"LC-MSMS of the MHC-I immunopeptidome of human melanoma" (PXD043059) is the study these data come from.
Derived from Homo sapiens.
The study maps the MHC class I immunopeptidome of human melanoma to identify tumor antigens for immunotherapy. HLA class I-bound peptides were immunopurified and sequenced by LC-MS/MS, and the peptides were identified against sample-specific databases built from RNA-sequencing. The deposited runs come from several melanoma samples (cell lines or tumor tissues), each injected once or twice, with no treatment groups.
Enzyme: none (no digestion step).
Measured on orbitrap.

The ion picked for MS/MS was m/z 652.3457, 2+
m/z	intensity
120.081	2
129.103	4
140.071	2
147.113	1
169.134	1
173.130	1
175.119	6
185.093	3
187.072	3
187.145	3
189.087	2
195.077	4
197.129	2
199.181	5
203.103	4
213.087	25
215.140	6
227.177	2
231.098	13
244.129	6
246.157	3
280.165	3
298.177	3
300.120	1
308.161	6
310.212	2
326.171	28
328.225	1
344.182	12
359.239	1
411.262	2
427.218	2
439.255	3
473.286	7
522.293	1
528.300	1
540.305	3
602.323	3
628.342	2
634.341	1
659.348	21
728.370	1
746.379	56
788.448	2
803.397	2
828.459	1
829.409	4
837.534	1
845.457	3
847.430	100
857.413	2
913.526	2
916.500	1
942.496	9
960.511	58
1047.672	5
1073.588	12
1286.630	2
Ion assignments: 175.119 y1 | 246.157 y2 | 359.239 y3 | 473.286 y4 | 602.323 y5 | 659.348 y6 | 746.379 y7 | 847.430 y8 | 960.511 y9 | 1073.588 y10 | 231.098 b2 | 344.182 b3 | 728.370 y7-H2O | 829.409 y8-H2O | 942.496 y9-H2O | 528.300 y10-H2O^2 | 213.087 b2-H2O | 326.171 b3-H2O | 439.255 b4-H2O | 540.305 b5-H2O | 203.103 a2 | 187.072 int GE | 187.145 int TI-CO | 189.087 int TS | 197.129 int TI-H2O | 199.181 int IL-CO | 215.140 int TI | 227.177 int IL | 310.212 int TIL-H2O | 328.225 int TIL
Peptide: ETILTSGENLAR
Est. probability: 99%
Runners-up: nothing close
Modifications: none; Chemical formula: C54H94N16O21; Theoretical neutral mass: 1302.6779 Da; Bonds covered: 10 of 11; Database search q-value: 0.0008; Organism: Homo sapiens; Residues the ladder does not order: E1-T2